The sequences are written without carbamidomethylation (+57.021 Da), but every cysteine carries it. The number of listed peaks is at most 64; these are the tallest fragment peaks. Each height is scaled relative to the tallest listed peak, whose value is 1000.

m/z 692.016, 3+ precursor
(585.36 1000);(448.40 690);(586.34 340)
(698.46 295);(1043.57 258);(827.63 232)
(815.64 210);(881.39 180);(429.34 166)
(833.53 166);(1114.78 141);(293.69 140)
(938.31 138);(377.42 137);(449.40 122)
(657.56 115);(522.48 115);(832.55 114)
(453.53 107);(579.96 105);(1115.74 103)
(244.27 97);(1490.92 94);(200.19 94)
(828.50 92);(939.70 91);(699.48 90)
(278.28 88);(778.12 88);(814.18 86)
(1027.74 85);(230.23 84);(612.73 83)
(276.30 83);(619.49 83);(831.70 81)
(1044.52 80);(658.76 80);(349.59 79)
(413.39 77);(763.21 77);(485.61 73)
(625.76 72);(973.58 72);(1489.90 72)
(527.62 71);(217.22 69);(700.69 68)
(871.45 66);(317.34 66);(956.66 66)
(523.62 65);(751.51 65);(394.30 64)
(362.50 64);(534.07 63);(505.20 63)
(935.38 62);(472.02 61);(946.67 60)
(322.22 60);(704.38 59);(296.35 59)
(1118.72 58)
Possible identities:
1. AKNDQFKQASEELHATTR: 99%
Bonds covered: 14 of 17
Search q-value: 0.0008
From protein: Marker of proliferation Ki-67 (MKI67, A0A8V0XI12)
Taxon: Gallus gallus
Order not shown by the fragments: A1-K2, Q5-F6, T17-R18
Labelled peaks: 585.36 = y5; 448.40 = y4; 586.34 = y5 isotope; 698.46 = y6; 1043.57 = y9; 827.63 = y7; 881.39 = y15++; 429.34 = b4; 1114.78 = y10; 938.31 = y16++; 377.42 = y3; 449.40 = y4 isotope; 522.48 = y9++; 832.55 = b7; 1115.74 = y10 isotope; 200.19 = b2; 828.50 = y7 isotope; 939.70 = y8-NH3; 699.48 = y6 isotope; 814.18 = b14++; 276.30 = y2; 1044.52 = y9 isotope; 625.76 = y16+++; 1489.90 = b13; 956.66 = y8; 704.38 = b6; 296.35 = b3-H2O; 1118.72 = b10

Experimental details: The sample is from Gallus gallus. Protein digestion was performed with trypsin. Recorded on LTQ Orbitrap Velos. Fragments were measured at unit resolution, so match them within 0.5 m/z.